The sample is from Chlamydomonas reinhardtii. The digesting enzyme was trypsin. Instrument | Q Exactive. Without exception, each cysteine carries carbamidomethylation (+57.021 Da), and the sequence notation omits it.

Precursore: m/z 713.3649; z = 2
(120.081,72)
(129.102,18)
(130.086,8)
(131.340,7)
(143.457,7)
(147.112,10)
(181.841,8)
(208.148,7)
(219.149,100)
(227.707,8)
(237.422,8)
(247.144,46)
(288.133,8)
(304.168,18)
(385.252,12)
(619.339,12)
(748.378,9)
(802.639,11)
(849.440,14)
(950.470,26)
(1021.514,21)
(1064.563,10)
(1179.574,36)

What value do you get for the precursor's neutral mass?
M = (m/z − 1.00728) × 2 = 1424.715 Da.

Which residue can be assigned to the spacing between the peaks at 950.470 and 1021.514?
The residue mass of alanine (A) is 71.037, which matches the gap of 71.044.

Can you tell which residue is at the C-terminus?
Lysine [K].

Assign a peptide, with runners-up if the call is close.
VFGTATTESEQKK (prob. 0.99)

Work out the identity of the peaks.
y1 147.112 | y5 619.339 | y6 748.378 | y7 849.440 | y8 950.470 | y9 1021.514 | y11 1179.574 | b2 247.144 | b3 304.168 | y1-H2O 129.102 | y1-NH3 130.086 | y3-H2O 385.252 | a2 219.149 | imm. F 120.081

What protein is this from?
Large ribosomal subunit protein uL4 C-terminal domain-containing protein (CHLRE_09g397697v5, A8J0I0), residues 263 to 275.

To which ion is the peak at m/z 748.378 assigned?
That's y6 at m/z 748.378, in other words the last 6 residues (ESEQKK), charge 1+.

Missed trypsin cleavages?
1 left uncut: after K12.